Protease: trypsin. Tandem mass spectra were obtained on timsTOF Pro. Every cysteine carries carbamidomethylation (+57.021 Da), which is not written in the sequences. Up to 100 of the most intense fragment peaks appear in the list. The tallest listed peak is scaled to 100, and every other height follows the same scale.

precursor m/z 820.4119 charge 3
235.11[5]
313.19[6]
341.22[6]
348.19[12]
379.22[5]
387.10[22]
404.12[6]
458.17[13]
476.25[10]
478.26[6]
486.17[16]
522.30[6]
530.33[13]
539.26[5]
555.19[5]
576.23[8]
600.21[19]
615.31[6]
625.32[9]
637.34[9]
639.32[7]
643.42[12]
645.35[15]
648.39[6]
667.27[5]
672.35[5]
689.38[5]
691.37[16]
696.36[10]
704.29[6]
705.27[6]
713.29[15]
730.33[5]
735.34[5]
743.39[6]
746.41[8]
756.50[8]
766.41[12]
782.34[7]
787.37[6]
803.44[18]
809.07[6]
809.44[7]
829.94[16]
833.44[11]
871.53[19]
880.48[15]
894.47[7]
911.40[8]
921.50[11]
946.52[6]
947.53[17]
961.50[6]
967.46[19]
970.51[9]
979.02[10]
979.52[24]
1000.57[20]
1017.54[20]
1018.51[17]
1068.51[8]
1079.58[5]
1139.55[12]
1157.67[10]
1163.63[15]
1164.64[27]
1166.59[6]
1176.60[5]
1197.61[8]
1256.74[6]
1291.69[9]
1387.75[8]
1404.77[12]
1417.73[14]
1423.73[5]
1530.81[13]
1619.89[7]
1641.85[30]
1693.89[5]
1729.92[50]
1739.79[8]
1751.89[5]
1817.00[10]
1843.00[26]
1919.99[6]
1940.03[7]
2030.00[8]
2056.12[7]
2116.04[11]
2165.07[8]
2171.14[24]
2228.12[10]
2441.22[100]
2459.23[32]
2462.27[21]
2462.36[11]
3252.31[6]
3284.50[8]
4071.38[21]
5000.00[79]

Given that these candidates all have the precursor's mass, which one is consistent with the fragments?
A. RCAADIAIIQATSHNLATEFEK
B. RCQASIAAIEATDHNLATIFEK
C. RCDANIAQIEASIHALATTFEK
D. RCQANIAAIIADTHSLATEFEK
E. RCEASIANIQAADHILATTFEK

Pick C, RCDANIAQIEASIHALATTFEK. Totals of matched b and y ions: 0 for A, 0 for B, 12 for C, 0 for D and 3 for E.

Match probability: 90%
Ions assigned: int. IAQ 313.19, y5 625.32, y6 696.36, b6 730.33, y7 809.44, y15²⁺ 829.94, y8 880.48, y18-NH3²⁺ 970.51, y18²⁺ 979.02, y9 1017.54, y13 1417.73, y14 1530.81, y15-NH3 1641.85, y16 1729.92, y17 1843.00, parent 2459.23
Probably mixed in: SFLQYEDILELIR (2+, m/z 819.94): b2 235.11, b3 348.19, b4 476.25, y4 530.33, y6 756.50, y7 871.53, y8 1000.57, y9 1163.63, y10 1291.69, y11 1404.77